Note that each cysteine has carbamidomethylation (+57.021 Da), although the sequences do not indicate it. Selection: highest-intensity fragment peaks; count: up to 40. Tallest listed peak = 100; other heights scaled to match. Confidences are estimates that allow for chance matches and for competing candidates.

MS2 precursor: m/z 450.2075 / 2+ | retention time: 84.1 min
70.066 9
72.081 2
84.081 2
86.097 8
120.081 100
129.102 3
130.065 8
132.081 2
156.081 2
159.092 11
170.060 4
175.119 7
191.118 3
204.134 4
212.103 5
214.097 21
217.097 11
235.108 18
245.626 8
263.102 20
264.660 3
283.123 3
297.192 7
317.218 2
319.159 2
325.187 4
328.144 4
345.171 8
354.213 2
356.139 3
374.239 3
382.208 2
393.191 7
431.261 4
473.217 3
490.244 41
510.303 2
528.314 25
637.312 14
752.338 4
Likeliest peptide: FDFPSMR
Certainty: near certain, 99%
Molecular formula: C41H58N10O11S; Calculated monoisotopic mass: 898.4007 Da; Bond coverage: 5 of 6; Protein match: Lactoylglutathione lyase (LOC127352050, A0A8C4H2L1); Location: 108-114; Precursor neutral mass: 898.400 Da
Fragment annotation:
* 70.07 = imm P
* 120.08 = imm F
* 175.12 = y1
* 235.11 = a2
* 245.63 = y4^2
* 263.10 = b2
* 319.16 = y5^2
* 393.19 = y3
* 473.22 = y4-NH3
* 490.24 = y4
* 637.31 = y5
* 752.34 = y6
Further peaks fit a co-eluting peptide: WWPGGLGK, 2+, precursor 450.74. Ions: y2 204.13, y3 317.22, y4 374.24, y5 431.26, y6 528.31

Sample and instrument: The sample was prepared from Dicentrarchus labrax. Conditions of this sample: material: liver; time: 85 days of feeding. Proteolysis: trypsin. Instrument: Q Exactive.